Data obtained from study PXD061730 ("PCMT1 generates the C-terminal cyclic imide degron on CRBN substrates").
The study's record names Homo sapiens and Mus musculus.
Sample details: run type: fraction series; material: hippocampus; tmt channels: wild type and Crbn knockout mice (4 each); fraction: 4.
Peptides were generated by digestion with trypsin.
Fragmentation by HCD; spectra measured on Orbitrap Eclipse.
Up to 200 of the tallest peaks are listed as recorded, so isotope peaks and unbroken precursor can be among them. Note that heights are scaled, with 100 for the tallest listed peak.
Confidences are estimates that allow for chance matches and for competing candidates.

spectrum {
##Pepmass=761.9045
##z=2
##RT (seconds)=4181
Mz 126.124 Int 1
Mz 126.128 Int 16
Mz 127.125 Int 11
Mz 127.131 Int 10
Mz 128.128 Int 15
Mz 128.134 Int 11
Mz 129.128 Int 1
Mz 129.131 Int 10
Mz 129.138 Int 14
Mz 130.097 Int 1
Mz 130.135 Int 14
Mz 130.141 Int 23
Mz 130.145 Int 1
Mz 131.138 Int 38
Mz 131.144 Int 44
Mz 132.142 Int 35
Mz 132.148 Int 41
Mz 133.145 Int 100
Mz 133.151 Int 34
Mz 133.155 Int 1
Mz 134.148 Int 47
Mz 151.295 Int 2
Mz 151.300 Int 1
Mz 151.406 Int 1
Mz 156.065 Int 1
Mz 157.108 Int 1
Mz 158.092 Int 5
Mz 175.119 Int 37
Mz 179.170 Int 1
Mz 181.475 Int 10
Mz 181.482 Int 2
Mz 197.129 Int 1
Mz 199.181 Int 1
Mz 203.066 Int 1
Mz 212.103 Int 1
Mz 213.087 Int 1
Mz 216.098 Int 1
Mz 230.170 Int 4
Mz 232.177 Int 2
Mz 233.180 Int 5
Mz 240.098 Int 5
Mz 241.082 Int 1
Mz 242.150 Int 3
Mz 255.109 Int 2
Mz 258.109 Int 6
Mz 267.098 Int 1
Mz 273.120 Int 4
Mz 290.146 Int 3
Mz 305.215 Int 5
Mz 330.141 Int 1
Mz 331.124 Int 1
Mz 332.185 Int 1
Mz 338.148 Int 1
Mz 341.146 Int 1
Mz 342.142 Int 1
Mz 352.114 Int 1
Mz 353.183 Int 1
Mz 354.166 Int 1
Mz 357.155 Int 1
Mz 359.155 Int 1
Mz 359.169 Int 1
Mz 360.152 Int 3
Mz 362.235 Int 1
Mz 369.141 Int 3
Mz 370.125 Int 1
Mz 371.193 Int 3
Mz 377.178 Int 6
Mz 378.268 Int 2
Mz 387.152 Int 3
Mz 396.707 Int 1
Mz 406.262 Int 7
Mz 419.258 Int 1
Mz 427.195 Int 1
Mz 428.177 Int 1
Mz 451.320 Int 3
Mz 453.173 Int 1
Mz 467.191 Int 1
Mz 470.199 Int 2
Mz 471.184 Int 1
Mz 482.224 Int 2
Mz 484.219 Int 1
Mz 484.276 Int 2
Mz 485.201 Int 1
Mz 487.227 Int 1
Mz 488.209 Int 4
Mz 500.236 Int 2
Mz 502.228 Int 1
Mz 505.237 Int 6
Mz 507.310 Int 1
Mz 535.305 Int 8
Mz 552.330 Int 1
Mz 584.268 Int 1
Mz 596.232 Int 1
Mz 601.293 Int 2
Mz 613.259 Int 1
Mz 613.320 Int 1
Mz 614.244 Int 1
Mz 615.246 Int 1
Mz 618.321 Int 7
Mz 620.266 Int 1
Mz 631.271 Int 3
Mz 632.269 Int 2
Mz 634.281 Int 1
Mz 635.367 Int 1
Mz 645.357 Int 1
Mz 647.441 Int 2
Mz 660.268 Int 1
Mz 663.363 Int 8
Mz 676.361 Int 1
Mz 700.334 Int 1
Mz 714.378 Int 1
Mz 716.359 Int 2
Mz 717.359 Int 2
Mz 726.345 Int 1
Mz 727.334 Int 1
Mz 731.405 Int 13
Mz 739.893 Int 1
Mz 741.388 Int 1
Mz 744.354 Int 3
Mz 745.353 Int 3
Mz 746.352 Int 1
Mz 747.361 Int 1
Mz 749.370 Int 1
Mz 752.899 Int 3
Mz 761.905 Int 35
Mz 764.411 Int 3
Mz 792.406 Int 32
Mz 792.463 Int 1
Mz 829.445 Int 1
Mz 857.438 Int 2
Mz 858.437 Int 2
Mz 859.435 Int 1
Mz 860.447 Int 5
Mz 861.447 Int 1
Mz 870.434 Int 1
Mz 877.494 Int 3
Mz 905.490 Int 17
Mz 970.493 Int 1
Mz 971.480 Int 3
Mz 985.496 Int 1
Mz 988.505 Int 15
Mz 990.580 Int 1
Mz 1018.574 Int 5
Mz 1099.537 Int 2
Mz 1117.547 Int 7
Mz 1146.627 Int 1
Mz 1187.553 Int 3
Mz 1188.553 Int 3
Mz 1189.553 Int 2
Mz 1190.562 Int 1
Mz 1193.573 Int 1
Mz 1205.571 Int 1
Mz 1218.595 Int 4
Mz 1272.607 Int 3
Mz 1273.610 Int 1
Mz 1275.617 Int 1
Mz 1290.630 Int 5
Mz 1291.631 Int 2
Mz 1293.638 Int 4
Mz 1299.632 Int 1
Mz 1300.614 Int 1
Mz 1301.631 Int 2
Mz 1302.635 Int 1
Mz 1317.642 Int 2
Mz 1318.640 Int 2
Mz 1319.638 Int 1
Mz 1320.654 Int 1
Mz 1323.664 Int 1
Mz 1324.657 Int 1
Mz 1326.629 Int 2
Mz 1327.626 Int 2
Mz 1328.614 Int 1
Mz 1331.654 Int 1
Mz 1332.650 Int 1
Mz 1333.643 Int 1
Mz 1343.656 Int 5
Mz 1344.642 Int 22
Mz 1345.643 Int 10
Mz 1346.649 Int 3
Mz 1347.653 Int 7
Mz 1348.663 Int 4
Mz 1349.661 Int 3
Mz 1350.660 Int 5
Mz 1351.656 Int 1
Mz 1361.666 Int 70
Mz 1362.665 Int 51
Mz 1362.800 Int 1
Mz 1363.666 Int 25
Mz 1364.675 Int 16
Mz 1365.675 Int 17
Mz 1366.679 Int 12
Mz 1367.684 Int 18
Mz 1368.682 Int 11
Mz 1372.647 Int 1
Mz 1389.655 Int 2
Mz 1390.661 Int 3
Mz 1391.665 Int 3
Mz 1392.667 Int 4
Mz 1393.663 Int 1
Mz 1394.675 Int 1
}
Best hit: (tmtpro)-TEQEIIQSDR
Match confidence: secure, 99%
Molecular formula: C57[13C]7H108N16[15N]2O24 | Monoisotopic mass: 1521.7959 Da | Precursor error: -1.0 ppm | Protein's organism: Mus musculus | Precursor neutral mass: 1521.794 Da
Marked peaks:
175.12 y_1
290.15 y_2
377.18 y_3
505.24 y_4
618.32 y_5
731.41 y_6
860.45 y_7
988.51 y_8
1117.55 y_9
406.26 b_1
535.31 b_2
663.36 b_3
792.41 b_4
905.49 b_5
1018.57 b_6
1146.63 b_7
157.11 y_1-H2O
158.09 y_1-NH3
273.12 y_2-NH3
359.17 y_3-H2O
360.15 y_3-NH3
487.23 y_4-H2O
488.21 y_4-NH3
601.29 y_5-NH3
714.38 y_6-NH3
970.49 y_8-H2O
971.48 y_8-NH3
1099.54 y_9-H2O
645.36 b_3-H2O
1331.65 b_9-NH3
378.27 a_1
507.31 a_2
635.37 a_3
764.41 a_4
877.49 a_5
990.58 a_6
752.90 precursor-H2O^2+
761.91 precursor^2+
203.07 int. SD
216.10 int. QS
240.10 int. EQ-H2O
242.15 int. IQ
258.11 int. EQ
331.12 int. QSD
353.18 int. QEI-H2O
369.14 int. EQE-H2O
371.19 int. QEI
387.15 int. EQE
484.28 int. QEII
500.24 int. EQEI
305.22 cleaved tag
126.12 reporter
126.13 reporter
127.13 reporter
127.13 reporter
128.13 reporter
128.13 reporter
129.13 reporter
129.13 reporter
129.14 reporter
130.14 reporter
130.14 reporter
130.15 reporter
131.14 reporter
131.14 reporter
132.14 reporter
132.15 reporter
133.15 reporter
133.15 reporter
133.16 reporter
134.15 reporter
861.45 y_7 13C
1332.65 b_9-NH3 13C
1333.64 b_9-NH3 13C2